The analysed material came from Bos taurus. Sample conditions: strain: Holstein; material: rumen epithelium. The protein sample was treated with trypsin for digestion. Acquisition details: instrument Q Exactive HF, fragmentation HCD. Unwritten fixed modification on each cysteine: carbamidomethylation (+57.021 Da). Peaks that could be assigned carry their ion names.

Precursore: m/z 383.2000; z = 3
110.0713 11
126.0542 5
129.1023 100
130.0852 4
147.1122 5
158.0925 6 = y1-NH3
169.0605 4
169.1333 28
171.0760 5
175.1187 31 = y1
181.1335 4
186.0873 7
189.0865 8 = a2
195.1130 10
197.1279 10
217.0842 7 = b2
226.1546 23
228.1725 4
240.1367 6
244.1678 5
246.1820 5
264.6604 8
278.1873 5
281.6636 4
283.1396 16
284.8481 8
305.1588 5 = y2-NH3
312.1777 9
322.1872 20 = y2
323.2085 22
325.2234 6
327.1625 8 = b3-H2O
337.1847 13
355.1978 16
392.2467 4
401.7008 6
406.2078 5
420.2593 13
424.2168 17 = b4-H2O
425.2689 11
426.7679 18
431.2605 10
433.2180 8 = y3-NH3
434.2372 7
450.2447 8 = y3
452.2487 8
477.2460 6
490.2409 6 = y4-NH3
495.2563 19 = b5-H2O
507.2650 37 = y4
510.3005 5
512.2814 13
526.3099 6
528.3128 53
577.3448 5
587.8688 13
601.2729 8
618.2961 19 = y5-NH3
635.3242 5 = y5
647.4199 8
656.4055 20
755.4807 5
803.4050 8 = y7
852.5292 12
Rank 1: ESKPAQGQFR (0.99)
Formula: C49H78N16O16
Calculated monoisotopic mass: 1146.5782 Da
Bond coverage: 7 of 9
Protein match: Collagen alpha-1(XIV) chain (COL14A1, E1BA17)
Residues: 114-123
Taxon: Bos taurus